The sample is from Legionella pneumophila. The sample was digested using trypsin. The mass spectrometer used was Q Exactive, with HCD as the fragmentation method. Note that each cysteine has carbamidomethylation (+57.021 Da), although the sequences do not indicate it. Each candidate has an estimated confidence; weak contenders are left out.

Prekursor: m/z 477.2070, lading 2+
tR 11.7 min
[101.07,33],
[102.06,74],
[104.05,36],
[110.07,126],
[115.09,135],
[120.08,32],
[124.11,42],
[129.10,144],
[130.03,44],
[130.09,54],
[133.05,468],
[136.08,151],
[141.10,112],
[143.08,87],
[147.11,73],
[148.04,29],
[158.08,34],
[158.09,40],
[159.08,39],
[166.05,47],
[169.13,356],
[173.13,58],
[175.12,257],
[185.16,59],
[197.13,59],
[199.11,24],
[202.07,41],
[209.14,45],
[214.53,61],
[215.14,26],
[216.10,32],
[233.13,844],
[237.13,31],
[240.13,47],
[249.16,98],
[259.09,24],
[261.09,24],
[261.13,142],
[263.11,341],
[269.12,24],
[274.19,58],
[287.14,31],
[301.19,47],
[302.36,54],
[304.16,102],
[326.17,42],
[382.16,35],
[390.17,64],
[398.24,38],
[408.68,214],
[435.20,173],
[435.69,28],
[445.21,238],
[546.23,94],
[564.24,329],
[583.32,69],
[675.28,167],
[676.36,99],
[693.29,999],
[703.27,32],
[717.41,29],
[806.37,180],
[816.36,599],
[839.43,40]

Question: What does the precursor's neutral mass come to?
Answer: It comes to 952.399 Da, via (m/z − 1.00728) × 2.

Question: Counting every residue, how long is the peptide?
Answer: Peptide length = 7 residues.

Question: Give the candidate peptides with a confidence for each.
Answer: M[Oxidation]IEEMER - 0.99

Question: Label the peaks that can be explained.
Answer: 102.06: immonium E | 104.05: immonium M | 158.09: y1-NH3 | 175.12: y1 | 197.13: b2-CH4SO | 233.13: a2 | 259.09: EE internal | 261.09: EM internal | 261.13: b2 | 287.14: y2-NH3 | 304.16: y2 | 326.17: b3-CH4SO | 390.17: b3 | 435.20: y3 | 445.21: p-CH4SO²⁺ | 546.23: y4-H2O | 564.24: y4 | 675.28: y5-H2O | 693.29: y5 | 806.37: y6

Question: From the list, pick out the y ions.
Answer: y1, y2, y3, y4, y5 and y6.

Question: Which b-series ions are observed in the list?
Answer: b2 and b3.

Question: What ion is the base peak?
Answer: The peak at m/z 693.29 is assigned to y5, which represents the last 5 residues (EEMER), charge 1+.

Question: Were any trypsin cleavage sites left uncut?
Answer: It has none.